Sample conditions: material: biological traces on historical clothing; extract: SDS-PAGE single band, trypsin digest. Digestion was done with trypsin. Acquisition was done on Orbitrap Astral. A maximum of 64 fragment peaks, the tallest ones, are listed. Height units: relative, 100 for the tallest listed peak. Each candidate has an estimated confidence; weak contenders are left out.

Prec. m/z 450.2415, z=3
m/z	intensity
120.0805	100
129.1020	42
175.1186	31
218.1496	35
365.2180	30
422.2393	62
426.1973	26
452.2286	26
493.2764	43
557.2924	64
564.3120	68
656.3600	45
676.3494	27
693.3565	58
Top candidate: DKALEVEAAGFAK (50%) / DKAIEVEAAGFAK (50%)
Leucine and isoleucine cannot be told apart here.
Observed mass: 1347.703 Da
Peak labels (first sequence): y2 218.15, y3 365.22, y4 422.24, y5 493.28, y6 564.31, y7 693.36, b5 557.29, b6 656.36, y1-H2O 129.10, y9-H2O²⁺ 452.23, imm. F 120.08